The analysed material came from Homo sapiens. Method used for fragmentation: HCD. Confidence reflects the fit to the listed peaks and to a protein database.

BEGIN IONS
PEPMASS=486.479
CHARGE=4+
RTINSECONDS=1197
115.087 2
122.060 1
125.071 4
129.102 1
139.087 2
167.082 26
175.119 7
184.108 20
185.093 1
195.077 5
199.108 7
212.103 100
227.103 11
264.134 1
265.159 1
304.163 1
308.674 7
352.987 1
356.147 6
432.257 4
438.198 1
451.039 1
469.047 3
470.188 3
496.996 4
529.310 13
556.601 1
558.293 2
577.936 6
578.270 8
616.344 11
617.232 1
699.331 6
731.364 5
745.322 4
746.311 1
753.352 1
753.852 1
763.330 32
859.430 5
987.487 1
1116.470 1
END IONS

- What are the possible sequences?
  PNPEENM(ox)KQQDSPKER
Estimated confidence: 99%
Other candidates: none close

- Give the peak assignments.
  167.082 -> internal-SP-H2O, 175.119 -> y1, 184.108 -> a2, 185.093 -> internal-SP, 195.077 -> b2-NH3, 199.108 -> internal-PE-CO, 212.103 -> b2, 227.103 -> internal-PE, 265.159 -> y4++, 304.163 -> y2, 308.674 -> y5++, 356.147 -> internal-PEE, 432.257 -> y3, 438.198 -> b4, 470.188 -> internal-NPEE, 529.310 -> y4, 558.293 -> y9++, 577.936 -> y14+++, 578.270 -> y14+++ iso1, 616.344 -> y5, 731.364 -> y6, 745.322 -> internal-PEENM(ox)K, 753.352 -> y12++, 753.852 -> y12++ iso1, 859.430 -> y7, 987.487 -> y8

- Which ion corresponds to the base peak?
  Peak m/z 212.103 -> b2: the first 2 residues (PN), charge 1+.

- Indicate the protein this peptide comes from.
  Zinc finger protein 576 (ZNF576, Q9H609), residues 4 to 19.

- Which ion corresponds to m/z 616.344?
  The ion observed at m/z 616.344 is y5. It represents the last 5 residues (SPKER), charge 1+.

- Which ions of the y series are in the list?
  y1, y2, y3, y4, y5, y6, y7, y8, y9, y12 and y14.